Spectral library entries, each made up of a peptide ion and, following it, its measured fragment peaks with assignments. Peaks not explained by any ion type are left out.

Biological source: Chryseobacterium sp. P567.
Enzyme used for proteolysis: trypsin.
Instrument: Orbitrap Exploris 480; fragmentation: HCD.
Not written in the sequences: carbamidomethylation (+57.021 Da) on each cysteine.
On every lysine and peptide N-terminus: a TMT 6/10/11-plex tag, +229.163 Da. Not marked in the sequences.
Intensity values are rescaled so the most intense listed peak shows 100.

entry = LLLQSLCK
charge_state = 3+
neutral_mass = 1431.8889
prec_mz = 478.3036
MZ	Int.	annotation
133.04	10	immonium C(cam)
173.13	9	SL-CO internal
201.12	1	SL internal
230.17	20	cleaved tag
260.14	2	y2-NH3++
268.66	9	y2++
315.26	5	a1+
343.25	23	b1+
376.28	38	y1+
423.74	1	y5-H2O++
428.34	5	a2+
456.34	76	b2+
519.28	3	y2-NH3+
536.31	100	y2+
541.43	5	a3+
569.42	60	b3+
649.39	15	y3+
669.49	4	a4+
697.48	23	b4+
718.41	2	y4-H2O+
736.42	19	y4+
756.52	4	a5+
766.50	21	b5-H2O+
784.51	19	b5+
847.45	2	y5-NH3+
879.58	1	b6-H2O+
Conf.: 99%

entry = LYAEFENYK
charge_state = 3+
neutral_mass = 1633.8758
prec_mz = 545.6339
MZ	Int.	annotation
120.08	100	immonium F
136.08	26	immonium Y
201.09	1	AE internal
226.08	3	EN-H2O internal
230.17	25	cleaved tag
244.09	2	EN internal
249.12	6	EF-CO internal
259.11	2	EF-H2O internal
270.17	1	y2++
277.12	4	EF internal
315.26	5	a1+
343.25	16	b1+
376.28	53	y1+
478.32	4	a2+
506.32	27	b2+
539.34	29	y2+
577.35	38	b3+
636.36	16	y3-NH3+
653.38	27	y3+
678.40	15	a4+
706.40	86	b4+
764.41	5	y4-H2O+
765.40	14	y4-NH3+
782.42	6	y4+
825.47	5	a5+
835.45	2	b5-H2O+
853.46	17	b5+
912.47	2	y5-NH3+
954.51	2	a6+
982.51	8	b6+
1096.55	3	b7+
Conf.: 99%